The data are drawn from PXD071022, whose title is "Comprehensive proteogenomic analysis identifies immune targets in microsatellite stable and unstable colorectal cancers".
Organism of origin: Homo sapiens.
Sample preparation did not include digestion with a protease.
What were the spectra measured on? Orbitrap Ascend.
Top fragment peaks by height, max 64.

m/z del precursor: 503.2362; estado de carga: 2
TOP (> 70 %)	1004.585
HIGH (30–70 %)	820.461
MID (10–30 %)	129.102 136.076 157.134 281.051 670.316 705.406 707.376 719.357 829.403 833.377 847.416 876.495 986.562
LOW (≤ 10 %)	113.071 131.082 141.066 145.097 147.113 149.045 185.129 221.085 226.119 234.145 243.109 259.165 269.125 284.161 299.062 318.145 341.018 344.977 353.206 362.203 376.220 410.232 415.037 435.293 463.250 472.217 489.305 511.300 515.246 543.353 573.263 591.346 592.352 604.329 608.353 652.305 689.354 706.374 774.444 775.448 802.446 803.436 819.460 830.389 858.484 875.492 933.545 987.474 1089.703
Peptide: ATYPTTQSH
How sure: 90%
PTMs: none | Elemental formula: C43H64N12O16 | Calculated monoisotopic mass: 1004.4563 Da | Precursor mass error: +1.5 ppm | Explained intensity: 13% | Bond coverage: 5 of 8 | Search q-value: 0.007 | From protein: Rho guanine nucleotide exchange factor 28 (ARHGEF28, Q8N1W1)
Assigned peaks:
  670.316 y6+
  136.076 imm(Y)
  833.377 y7+
  573.263 y5+
  652.305 y6-H2O+
  472.217 y4+
  318.145 b3-H2O+
  145.097 a2+
  243.109 y2+
Probably mixed in: GTQDDISAAK [z=2] - y1+ 147.113, y4+ 376.220, y5+ 489.305, y6+ 604.329, y7+ 719.357, y8+ 847.416